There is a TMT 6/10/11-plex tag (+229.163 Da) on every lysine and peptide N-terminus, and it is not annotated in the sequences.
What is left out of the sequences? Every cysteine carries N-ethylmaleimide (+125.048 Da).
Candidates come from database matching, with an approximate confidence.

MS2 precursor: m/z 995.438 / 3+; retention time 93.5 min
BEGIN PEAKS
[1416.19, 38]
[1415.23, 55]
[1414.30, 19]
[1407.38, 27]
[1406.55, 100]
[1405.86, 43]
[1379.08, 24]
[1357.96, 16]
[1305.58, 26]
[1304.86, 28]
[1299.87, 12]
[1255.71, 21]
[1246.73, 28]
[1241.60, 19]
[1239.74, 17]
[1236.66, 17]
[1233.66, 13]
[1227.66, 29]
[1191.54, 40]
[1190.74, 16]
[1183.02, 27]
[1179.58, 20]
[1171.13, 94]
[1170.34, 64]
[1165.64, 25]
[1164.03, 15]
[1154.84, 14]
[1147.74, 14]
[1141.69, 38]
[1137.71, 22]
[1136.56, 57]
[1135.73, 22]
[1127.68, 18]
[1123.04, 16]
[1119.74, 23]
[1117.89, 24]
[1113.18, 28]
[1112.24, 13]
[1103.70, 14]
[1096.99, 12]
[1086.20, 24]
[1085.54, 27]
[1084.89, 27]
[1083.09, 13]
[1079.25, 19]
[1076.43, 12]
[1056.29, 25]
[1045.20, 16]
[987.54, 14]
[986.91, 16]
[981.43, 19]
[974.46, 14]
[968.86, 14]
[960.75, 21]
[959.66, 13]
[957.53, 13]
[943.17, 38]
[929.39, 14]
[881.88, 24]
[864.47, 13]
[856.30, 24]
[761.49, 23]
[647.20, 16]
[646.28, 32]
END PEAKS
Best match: FVEGVCPFCGYEEARGDQCDR, 99%
Calculated mass: 2983.2778 Da | Matched intensity: 15% | Bond coverage: 7 of 20 | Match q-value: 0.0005 | Protein: Methionine--tRNA ligase, cytoplasmic (Mars1, Q68FL6) | Residues: 402-422
Peak labels:
BEGIN PEAKS
[1416.19, 38] "unassigned"
[1415.23, 55] "unassigned"
[1414.30, 19] "unassigned"
[1407.38, 27] "unassigned"
[1406.55, 100] "unassigned"
[1405.86, 43] "b20^2"
[1379.08, 24] "unassigned"
[1357.96, 16] "unassigned"
[1305.58, 26] "unassigned"
[1304.86, 28] "y20^2"
[1299.87, 12] "unassigned"
[1255.71, 21] "unassigned"
[1246.73, 28] "unassigned"
[1241.60, 19] "unassigned"
[1239.74, 17] "unassigned"
[1236.66, 17] "unassigned"
[1233.66, 13] "b8"
[1227.66, 29] "unassigned"
[1191.54, 40] "unassigned"
[1190.74, 16] "y18^2"
[1183.02, 27] "unassigned"
[1179.58, 20] "unassigned"
[1171.13, 94] "unassigned"
[1170.34, 64] "b17^2"
[1165.64, 25] "unassigned"
[1164.03, 15] "unassigned"
[1154.84, 14] "unassigned"
[1147.74, 14] "unassigned"
[1141.69, 38] "unassigned"
[1137.71, 22] "unassigned"
[1136.56, 57] "unassigned"
[1135.73, 22] "unassigned"
[1127.68, 18] "unassigned"
[1123.04, 16] "unassigned"
[1119.74, 23] "unassigned"
[1117.89, 24] "unassigned"
[1113.18, 28] "unassigned"
[1112.24, 13] "unassigned"
[1103.70, 14] "unassigned"
[1096.99, 12] "unassigned"
[1086.20, 24] "unassigned"
[1085.54, 27] "unassigned"
[1084.89, 27] "unassigned"
[1083.09, 13] "unassigned"
[1079.25, 19] "unassigned"
[1076.43, 12] "unassigned"
[1056.29, 25] "unassigned"
[1045.20, 16] "unassigned"
[987.54, 14] "unassigned"
[986.91, 16] "unassigned"
[981.43, 19] "unassigned"
[974.46, 14] "y7"
[968.86, 14] "unassigned"
[960.75, 21] "unassigned"
[959.66, 13] "unassigned"
[957.53, 13] "unassigned"
[943.17, 38] "unassigned"
[929.39, 14] "unassigned"
[881.88, 24] "unassigned"
[864.47, 13] "unassigned"
[856.30, 24] "unassigned"
[761.49, 23] "b5"
[647.20, 16] "y4+i"
[646.28, 32] "y4"
END PEAKS

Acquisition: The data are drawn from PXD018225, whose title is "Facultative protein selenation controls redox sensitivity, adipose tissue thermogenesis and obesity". The sample was prepared from Mus musculus. The proteins were cleaved with trypsin. Tandem mass spectra were obtained on LTQ Orbitrap Velos by means of CID fragmentation. Fragments were measured at unit resolution, so match them within 0.5 m/z.